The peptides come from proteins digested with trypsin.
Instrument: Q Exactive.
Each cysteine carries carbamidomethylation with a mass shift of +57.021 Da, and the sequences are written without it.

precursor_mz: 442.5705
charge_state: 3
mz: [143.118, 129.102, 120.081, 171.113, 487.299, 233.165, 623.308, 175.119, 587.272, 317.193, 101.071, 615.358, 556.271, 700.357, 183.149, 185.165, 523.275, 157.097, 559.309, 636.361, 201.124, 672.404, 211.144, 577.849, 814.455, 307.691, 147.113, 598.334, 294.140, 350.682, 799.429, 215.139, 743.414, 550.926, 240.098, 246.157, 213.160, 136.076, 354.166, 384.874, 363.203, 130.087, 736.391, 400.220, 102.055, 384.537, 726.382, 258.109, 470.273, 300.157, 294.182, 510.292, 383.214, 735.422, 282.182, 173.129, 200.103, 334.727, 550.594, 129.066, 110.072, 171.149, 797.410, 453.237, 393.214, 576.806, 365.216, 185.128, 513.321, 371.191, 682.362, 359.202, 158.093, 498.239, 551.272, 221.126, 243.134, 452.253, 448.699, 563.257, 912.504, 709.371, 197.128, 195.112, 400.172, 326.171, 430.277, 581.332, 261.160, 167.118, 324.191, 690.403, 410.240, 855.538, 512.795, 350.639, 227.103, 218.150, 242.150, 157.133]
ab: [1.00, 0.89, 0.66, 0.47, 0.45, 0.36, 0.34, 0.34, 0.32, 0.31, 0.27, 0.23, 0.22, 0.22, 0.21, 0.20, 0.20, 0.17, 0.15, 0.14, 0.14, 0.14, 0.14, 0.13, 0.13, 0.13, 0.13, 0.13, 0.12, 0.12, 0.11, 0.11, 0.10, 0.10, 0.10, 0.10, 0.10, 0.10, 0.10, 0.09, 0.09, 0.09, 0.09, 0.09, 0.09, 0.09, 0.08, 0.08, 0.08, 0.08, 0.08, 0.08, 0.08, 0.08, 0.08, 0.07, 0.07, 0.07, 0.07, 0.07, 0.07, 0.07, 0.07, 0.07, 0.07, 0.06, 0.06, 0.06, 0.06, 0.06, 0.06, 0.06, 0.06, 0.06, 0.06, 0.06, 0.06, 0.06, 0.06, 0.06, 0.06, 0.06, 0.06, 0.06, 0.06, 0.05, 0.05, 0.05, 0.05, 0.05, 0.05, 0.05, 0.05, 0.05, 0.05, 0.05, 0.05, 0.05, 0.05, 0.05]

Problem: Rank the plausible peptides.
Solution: GVQEIVIGM[+15.9949]AHR - firm

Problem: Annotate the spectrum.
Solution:
101.071	imm(Q)
102.055	imm(E)
110.072	imm(H)
129.102	a(2)
157.097	b(2)
158.093	y(1)-NH3
175.119	y(1)
294.140	y(5)^2
350.682	y(6)^2
371.191	int(QEI)
383.214	y(3)
400.220	y(7)^2
523.275	y(5)-CH4SO
587.272	y(5)
636.361	y(6)-CH4SO
700.357	y(6)
735.422	y(7)-CH4SO
799.429	y(7)
912.504	y(8)

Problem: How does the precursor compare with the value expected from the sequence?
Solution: From the calculated m/z, 442.5713, an error of -1.9 ppm follows.